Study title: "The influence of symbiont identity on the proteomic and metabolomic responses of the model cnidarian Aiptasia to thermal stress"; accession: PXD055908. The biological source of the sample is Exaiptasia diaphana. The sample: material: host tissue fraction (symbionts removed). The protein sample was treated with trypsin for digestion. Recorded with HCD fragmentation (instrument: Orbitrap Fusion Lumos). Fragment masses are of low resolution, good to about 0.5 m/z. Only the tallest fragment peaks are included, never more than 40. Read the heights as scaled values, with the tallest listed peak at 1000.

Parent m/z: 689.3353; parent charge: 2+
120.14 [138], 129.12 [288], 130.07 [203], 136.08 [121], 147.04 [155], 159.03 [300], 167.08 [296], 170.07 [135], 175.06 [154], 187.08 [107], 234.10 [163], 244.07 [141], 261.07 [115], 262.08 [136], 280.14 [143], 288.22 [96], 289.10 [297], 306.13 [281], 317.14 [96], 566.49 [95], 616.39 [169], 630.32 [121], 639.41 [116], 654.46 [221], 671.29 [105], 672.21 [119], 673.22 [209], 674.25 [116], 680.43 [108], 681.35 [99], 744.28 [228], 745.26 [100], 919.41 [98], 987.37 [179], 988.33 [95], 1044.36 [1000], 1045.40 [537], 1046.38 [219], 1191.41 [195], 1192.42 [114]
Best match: WFGGGEAGAQEIR [99%]
Modified residues: none; Theoretical neutral mass: 1376.6473 Da; Mass error: +6.3 ppm; Protein match: DUF924-domain-containing protein (A0A913Y268); Protein positions: 25-37; Taxon: Exaiptasia diaphana; Residues whose order the peaks leave open: G4-E6, G8-E11
Explained peaks:
120.14 [138] "none", 129.12 [288] "none", 130.07 [203] "none", 136.08 [121] "none", 147.04 [155] "none", 159.03 [300] "none", 167.08 [296] "none", 170.07 [135] "none", 175.06 [154] "y1", 187.08 [107] "none", 234.10 [163] "none", 244.07 [141] "none", 261.07 [115] "none", 262.08 [136] "none", 280.14 [143] "none", 288.22 [96] "y2", 289.10 [297] "none", 306.13 [281] "a2", 317.14 [96] "none", 566.49 [95] "none", 616.39 [169] "none", 630.32 [121] "none", 639.41 [116] "none", 654.46 [221] "none", 671.29 [105] "none", 672.21 [119] "none", 673.22 [209] "y6", 674.25 [116] "y6 M+1", 680.43 [108] "p-H2O²⁺", 681.35 [99] "none", 744.28 [228] "y7", 745.26 [100] "y7 M+1", 919.41 [98] "none", 987.37 [179] "y10", 988.33 [95] "y10 M+1", 1044.36 [1000] "y11", 1045.40 [537] "y11 M+1", 1046.38 [219] "none", 1191.41 [195] "y12", 1192.42 [114] "y12 M+1"